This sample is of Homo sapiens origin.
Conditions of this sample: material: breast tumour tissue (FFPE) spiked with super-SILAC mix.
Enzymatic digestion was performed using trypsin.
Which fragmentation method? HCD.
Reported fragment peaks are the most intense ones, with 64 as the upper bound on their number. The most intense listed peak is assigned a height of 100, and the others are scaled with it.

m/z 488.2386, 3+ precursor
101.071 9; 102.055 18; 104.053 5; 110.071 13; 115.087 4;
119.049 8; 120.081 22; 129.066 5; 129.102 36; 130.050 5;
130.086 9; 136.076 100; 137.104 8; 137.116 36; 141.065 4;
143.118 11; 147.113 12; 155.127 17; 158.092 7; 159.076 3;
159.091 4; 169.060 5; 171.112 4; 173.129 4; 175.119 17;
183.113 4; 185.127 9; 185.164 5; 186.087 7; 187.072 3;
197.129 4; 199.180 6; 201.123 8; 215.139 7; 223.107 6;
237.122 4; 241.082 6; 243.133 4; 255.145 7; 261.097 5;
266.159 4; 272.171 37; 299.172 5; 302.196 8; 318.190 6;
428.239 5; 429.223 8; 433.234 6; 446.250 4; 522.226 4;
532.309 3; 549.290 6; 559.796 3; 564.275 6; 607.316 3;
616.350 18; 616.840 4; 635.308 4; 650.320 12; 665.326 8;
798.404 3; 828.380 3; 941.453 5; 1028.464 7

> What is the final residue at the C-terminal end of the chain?
Residue: arginine (R).

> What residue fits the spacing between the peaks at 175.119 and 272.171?
It works out to 97.052, which fits proline (P) (residue mass 97.053).

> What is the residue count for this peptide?
Number of residues: 11.

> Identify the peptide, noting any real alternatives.
YSN(+0.98)RLYTYEPR [99%]

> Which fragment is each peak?
136.076: immonium Y | 272.171: y2 | 102.055: immonium E | 175.119: y1 | 650.320: y10^2 | 665.326: y5 | 158.092: y1-NH3 | 255.145: y2-NH3 | 223.107: a2 | 564.275: y4 | 549.290: y8^2 | 522.226: b4 | 635.308: b5 | 607.316: a5 | 828.380: y6

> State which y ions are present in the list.
y1, y2, y4, y5, y6, y8 and y10.